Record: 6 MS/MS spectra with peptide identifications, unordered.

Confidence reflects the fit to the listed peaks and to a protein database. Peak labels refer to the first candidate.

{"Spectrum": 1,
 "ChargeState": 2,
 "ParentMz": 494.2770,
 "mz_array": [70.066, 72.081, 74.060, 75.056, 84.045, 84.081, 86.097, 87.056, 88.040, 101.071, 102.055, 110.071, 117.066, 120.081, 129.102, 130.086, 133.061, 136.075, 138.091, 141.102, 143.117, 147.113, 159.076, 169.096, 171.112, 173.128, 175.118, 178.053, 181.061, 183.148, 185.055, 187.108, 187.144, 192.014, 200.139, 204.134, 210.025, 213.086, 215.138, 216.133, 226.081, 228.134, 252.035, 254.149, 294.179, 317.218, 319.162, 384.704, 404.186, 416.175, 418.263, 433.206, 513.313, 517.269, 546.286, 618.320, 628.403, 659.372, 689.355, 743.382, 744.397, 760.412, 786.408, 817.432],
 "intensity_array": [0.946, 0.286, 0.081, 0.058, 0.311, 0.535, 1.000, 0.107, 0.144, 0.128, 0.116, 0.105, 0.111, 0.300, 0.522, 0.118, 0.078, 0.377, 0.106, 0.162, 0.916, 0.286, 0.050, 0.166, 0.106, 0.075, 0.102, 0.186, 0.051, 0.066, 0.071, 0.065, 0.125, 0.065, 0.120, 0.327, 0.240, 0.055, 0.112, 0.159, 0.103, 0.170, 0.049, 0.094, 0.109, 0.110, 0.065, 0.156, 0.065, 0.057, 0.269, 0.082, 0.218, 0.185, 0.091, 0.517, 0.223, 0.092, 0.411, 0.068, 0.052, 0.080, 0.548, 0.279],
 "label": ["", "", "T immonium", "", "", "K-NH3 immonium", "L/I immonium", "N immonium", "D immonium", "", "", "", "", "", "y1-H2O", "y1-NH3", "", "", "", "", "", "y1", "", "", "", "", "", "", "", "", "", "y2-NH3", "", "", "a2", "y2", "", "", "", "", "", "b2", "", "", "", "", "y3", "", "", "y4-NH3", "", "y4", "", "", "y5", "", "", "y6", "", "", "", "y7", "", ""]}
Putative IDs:
1. LNTIINDGK - confident, 99%
Error: -0.2 ppm | Taxon: Flavobacterium johnsoniae

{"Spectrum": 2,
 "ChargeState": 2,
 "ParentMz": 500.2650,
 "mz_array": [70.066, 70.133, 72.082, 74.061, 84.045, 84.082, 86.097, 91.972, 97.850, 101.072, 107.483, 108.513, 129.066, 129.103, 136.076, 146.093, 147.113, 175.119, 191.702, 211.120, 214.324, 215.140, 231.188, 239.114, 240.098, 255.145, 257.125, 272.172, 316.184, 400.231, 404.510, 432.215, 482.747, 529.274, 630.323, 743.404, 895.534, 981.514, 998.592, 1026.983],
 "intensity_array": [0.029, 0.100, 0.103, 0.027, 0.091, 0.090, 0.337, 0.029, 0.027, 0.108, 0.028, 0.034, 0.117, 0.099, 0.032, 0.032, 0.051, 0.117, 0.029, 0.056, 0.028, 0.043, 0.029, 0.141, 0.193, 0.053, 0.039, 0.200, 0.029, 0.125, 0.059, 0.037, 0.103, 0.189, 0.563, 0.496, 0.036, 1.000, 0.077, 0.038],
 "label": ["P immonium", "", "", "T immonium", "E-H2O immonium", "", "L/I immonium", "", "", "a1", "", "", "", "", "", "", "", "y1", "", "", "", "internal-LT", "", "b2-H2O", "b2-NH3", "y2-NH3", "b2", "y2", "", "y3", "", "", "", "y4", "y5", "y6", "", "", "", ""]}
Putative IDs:
1. QQLTEQPR - confident, 99%
Error: +0.9 ppm | Taxon: Flavobacterium johnsoniae

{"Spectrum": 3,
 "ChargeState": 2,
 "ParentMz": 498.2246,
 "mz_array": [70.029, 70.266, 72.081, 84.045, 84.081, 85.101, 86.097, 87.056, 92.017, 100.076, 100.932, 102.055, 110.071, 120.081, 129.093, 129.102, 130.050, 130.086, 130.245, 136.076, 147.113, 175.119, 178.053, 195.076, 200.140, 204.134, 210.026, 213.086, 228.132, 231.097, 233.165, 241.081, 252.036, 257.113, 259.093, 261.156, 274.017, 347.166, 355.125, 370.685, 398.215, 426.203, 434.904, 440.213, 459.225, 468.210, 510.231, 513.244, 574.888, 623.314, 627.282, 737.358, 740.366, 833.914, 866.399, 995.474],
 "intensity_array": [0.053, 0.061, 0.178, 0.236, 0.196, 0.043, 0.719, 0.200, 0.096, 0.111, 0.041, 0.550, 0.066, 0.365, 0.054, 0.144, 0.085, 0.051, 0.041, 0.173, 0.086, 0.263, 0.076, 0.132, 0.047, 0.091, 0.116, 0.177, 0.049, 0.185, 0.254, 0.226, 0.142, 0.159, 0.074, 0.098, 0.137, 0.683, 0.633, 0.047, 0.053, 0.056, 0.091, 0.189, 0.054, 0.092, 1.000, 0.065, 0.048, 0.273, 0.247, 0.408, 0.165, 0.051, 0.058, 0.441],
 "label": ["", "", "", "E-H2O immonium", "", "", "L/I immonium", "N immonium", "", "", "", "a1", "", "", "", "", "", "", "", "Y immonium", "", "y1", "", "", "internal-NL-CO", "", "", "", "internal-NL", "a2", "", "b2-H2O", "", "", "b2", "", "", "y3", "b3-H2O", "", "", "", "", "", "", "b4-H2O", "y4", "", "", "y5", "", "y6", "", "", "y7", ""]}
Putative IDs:
1. EENLYGDR - confident, 99%
Error: -0.9 ppm

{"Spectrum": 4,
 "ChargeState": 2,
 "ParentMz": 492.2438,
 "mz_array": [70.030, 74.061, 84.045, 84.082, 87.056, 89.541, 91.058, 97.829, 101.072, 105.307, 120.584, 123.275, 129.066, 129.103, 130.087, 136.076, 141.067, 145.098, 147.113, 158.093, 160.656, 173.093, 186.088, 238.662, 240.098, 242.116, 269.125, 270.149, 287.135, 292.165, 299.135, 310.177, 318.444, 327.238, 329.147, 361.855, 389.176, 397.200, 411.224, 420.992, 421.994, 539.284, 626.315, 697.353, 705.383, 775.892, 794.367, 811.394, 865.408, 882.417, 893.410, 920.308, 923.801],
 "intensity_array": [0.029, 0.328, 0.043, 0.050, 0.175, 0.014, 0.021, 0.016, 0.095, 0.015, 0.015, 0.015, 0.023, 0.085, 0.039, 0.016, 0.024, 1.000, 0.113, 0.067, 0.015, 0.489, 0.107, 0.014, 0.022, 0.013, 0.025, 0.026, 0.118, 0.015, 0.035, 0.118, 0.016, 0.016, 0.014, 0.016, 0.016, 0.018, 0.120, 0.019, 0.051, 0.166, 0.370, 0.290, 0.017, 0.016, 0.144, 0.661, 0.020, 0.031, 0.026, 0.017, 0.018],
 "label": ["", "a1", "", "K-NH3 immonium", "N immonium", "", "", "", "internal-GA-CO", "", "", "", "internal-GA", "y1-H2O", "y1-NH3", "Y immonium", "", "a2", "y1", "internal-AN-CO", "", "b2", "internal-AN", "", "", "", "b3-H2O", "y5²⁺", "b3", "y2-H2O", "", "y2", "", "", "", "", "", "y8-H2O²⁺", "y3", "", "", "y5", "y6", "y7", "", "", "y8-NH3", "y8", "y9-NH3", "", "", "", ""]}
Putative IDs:
1. TANASGATYK - confident, 99%
Error: +1.1 ppm | Taxon: Flavobacterium johnsoniae

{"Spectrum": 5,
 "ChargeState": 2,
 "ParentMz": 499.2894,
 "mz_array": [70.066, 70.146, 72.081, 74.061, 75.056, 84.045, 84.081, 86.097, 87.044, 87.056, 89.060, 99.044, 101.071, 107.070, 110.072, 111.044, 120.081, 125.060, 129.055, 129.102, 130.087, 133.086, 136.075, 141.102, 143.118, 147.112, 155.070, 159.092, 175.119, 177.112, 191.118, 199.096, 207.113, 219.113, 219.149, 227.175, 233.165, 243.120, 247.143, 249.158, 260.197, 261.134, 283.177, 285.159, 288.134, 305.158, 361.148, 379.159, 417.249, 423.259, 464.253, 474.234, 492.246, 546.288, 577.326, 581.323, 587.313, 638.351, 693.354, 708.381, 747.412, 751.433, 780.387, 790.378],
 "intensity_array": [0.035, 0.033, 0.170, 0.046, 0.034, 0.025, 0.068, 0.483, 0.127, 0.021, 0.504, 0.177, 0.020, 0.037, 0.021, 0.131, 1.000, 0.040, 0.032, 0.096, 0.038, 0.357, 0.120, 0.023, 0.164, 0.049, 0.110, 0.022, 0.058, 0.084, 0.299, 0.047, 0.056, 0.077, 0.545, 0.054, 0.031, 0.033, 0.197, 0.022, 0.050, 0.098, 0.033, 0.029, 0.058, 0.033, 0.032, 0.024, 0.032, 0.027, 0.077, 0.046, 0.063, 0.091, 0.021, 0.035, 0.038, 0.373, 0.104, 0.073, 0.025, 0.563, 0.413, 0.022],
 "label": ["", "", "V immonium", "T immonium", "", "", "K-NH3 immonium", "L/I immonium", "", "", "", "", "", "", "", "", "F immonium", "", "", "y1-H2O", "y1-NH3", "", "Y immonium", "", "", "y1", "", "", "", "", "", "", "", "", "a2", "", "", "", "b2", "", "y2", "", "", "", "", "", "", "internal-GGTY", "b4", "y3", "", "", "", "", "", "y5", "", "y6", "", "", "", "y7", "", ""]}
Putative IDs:
1. FVIGGTYLK - confident, 99%
Error: -0.2 ppm | Taxon: Flavobacterium johnsoniae

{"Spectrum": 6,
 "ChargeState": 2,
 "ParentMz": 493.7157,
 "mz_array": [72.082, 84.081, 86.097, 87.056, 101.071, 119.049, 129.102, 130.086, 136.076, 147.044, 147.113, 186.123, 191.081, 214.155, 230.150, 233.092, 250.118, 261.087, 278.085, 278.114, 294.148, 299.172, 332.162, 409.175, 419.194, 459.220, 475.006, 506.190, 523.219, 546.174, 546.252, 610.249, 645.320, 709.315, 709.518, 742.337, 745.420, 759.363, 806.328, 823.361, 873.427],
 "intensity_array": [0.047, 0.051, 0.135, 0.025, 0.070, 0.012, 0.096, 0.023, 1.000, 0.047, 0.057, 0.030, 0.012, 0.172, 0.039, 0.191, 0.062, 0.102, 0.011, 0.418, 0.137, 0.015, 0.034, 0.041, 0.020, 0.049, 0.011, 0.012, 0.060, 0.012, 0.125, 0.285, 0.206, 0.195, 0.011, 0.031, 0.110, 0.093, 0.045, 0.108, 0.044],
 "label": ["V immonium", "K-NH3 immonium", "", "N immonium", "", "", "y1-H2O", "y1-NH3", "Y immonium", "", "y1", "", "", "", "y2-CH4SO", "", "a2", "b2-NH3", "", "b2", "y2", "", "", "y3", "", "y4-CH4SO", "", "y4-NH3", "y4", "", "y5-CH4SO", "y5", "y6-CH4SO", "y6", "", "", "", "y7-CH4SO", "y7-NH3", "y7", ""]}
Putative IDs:
1. YNVSNDM(ox)K - confident, 99%
Error: -0.7 ppm | Taxon: Flavobacterium johnsoniae

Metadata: Taxonomy: Flavobacterium johnsoniae. Cells cross-linked with DSSO, lysed in DDM, anti-GFP agarose pull-down, short SDS-PAGE stacking, in-gel trypsin digest; nanoLC C18 50 cm, Q Exactive Plus, data-dependent top-10 HCD, label-free quantification. Proteins were subjected to digestion with trypsin. These spectra were measured on Q Exactive Plus. Peaks come from MaxQuant's processed lists, in which most multiply charged fragments are given as 1+.